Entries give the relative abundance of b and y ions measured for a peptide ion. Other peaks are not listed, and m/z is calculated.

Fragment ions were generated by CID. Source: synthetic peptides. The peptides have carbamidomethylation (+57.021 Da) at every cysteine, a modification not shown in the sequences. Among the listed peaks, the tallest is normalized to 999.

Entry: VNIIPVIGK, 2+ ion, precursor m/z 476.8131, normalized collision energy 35
147.113 20 y1
204.134 40 y2
214.119 669 b2
317.218 50 y3
327.203 410 b3
370.257 10 y7++
416.287 20 y4
427.279 130 y8++
440.287 310 b4
513.340 999 y5
537.340 20 b5
626.424 839 y6
636.408 20 b6
739.508 919 y7
749.492 60 b7
806.513 20 b8
853.551 80 y8

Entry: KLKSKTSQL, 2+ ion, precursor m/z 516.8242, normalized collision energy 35
229.160 62 b4++
242.186 250 b2
260.160 62 y2
343.732 21 b6++
347.193 42 y3
370.281 166 b3
387.248 62 b7++
396.235 125 y7++
448.240 104 y4
451.277 999 b8++
452.777 166 y8++
457.313 21 b4
576.335 62 y5
585.408 125 b5
663.367 479 y6
686.456 42 b6
773.488 187 b7
791.462 624 y7
901.547 42 b8
904.546 479 y8

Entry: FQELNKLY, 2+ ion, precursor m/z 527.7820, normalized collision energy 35
182.081 370 y1
276.134 410 b2
295.165 110 y2
380.703 30 b6++
405.177 160 b3
423.260 470 y3
437.245 300 b7++
454.248 30 y7++
518.261 120 b4
537.303 90 y4
632.304 60 b5
650.387 210 y5
760.399 240 b6
779.430 739 y6
873.483 999 b7
907.488 10 y7

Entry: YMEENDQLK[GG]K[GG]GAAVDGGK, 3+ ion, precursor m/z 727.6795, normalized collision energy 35
261.156 120 y3
295.111 130 b2
376.183 80 y4
424.154 70 b3
458.746 140 y9++
475.251 70 y5
546.288 140 y6
553.196 50 b4
579.815 300 y10++
617.325 130 y7
633.277 20 b9++
636.357 140 y11++
667.239 40 b5
674.347 509 y8
700.386 90 y12++
754.346 130 b10++
757.900 140 y13++
782.266 70 b6
814.921 350 y14++
818.375 80 b12++
853.894 60 b13++
879.442 260 y15++
903.428 50 b14++
910.325 30 b7
916.485 170 y9
943.964 999 y16++
960.941 140 b15++
989.452 10 b16++
1009.484 140 y17++
1017.963 20 b17++
1023.409 60 b8
1158.623 30 y10
1265.547 60 b9
1271.707 10 y11

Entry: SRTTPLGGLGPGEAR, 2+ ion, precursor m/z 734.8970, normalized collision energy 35
244.140 30 b2
246.156 260 y2
345.188 20 b3
446.236 50 b4
512.283 70 y11++
519.291 10 b11++
529.273 80 y5
562.807 20 y12++
586.294 170 y6
612.323 20 b13++
656.373 70 b6
691.381 40 y14++
699.378 80 y7
713.394 999 b7
756.400 80 y8
770.416 50 b8
813.421 200 y9
883.500 140 b9
926.505 50 y10
940.521 170 b10
1023.558 480 y11
1094.595 30 b12
1124.606 90 y12
1223.638 669 b13
1225.654 240 y13
1294.675 110 b14

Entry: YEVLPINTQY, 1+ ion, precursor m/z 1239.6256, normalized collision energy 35
392.182 20 b3
505.266 20 b4
525.230 20 y4
602.318 50 b5
715.403 90 b6
735.367 999 y6
829.445 70 b7
848.451 250 y7
930.493 120 b8
947.520 60 y8
1058.552 350 b9
1076.562 20 y9

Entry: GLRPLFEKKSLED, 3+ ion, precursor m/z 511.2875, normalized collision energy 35
171.113 26 b2
263.087 53 y2
269.179 53 b5++
327.214 315 b3
342.713 302 b6++
360.200 302 y6++
407.235 184 b7++
424.267 92 b4
424.722 53 y7++
463.203 13 y4
471.282 26 b8++
498.256 171 y8++
535.329 237 b9++
537.351 999 b5
554.798 13 y9++
578.846 197 b10++
591.298 421 y5
603.324 158 y10++
635.388 644 b11++
681.375 197 y11++
684.419 579 b6
699.909 920 b12++
719.393 342 y6
813.462 618 b7
848.436 197 y7
941.557 158 b8
995.504 39 y8
1069.652 13 b9

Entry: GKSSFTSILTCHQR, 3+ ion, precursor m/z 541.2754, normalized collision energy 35
175.119 20 y1
186.124 60 b2
300.637 20 y4++
303.178 30 y2
351.161 30 y5++
407.703 40 y6++
440.236 40 y3
461.256 10 b9++
464.245 10 y7++
507.256 10 b5
507.761 20 y8++
511.779 10 b10++
558.285 40 y9++
600.267 60 y4
631.819 70 y10++
660.324 30 b12++
675.335 220 y11++
695.336 20 b7
701.315 140 y5
718.851 999 y12++
724.354 20 b13++
808.420 30 b8
814.399 60 y6
921.504 20 b9

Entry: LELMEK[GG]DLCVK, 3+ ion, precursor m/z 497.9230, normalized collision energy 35
243.134 240 b2
246.181 10 y2
356.218 70 b3
406.212 70 y3
429.723 30 b6++
438.734 130 y6++
487.258 80 b4
503.255 20 y7++
519.296 80 y4
543.779 10 b8++
568.776 220 y8++
616.301 90 b5
623.794 20 b9++
625.318 999 y9++
634.323 150 y5
689.839 150 y10++
1005.503 10 y7

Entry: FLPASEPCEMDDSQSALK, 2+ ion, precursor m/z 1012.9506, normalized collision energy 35
633.357 107 y6
645.324 214 b6
690.792 71 y12++
748.384 71 y7
863.411 71 y8
994.451 71 y9
1380.577 999 y12
1509.620 71 y13
1596.652 107 y14
1765.704 36 b16

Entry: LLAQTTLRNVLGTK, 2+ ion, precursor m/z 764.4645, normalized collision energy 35
227.175 53 b2
248.160 53 y2
298.213 42 b3
305.182 330 y3
418.266 266 y4
426.271 32 b4
449.279 21 b8++
501.309 21 y9++
506.301 85 b9++
517.334 74 y5
527.319 32 b5
551.833 42 y10++
555.835 106 b10++
612.377 42 b11++
615.862 181 y11++
628.366 42 b6
631.377 181 y6
640.888 32 b12++
651.380 924 y12++
691.412 96 b13++
707.922 308 y13++
741.451 96 b7
787.478 202 y7
897.552 181 b8
900.562 159 y8
1001.610 287 y9
1011.595 138 b9
1102.658 393 y10
1110.663 584 b10
1223.747 999 b11
1230.716 96 y11
1280.769 298 b12
1301.754 159 y12
1381.816 266 b13